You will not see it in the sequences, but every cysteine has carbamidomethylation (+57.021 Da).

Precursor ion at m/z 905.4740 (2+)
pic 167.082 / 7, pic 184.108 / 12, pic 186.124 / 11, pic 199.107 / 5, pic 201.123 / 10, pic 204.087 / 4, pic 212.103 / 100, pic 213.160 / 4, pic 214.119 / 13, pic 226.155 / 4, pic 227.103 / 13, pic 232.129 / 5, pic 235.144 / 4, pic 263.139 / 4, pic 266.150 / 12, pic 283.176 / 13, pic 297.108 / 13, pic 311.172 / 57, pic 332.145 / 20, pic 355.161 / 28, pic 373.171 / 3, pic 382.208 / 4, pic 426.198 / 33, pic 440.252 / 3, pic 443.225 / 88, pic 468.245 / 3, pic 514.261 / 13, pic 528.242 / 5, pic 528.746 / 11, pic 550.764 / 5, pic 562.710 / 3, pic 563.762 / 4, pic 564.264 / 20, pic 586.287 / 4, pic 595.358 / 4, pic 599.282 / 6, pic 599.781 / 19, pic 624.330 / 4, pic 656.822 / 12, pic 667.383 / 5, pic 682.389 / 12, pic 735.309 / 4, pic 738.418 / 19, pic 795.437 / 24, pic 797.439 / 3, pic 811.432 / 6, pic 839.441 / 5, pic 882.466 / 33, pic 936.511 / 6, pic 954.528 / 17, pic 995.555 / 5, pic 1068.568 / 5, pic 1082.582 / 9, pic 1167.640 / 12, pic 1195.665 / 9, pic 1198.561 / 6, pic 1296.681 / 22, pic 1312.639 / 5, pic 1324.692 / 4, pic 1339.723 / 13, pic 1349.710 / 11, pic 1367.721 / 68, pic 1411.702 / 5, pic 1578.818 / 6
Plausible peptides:
1. GDISISGPKVNVEAPNVN (99%)
PTMs: none
Elemental formula: C77H128N22O28
Share of listed intensity explained: 48%
Backbone bonds with an ion: 9 of 17
Measured neutral mass: 1808.933 Da
Order not shown by the fragments: G1-S4, S6-V10, P15-N16
Peak identities:
214.119 y2-H2O
232.129 y2
283.176 int GPK
311.172 int PNV
355.161 b4-H2O
373.171 b4
382.208 int APNV
426.198 y4-NH3
443.225 y4
468.245 b5-H2O
514.261 y5
667.383 int PKVNVE
839.441 b17 2+
936.511 b10-H2O
954.528 b10
1068.568 b11
1167.640 b12
1296.681 b13
1324.692 y13
1339.723 a14
1349.710 b14-H2O
1367.721 b14
1578.818 b16

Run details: Protease: none. Note that the instrument was Q Exactive.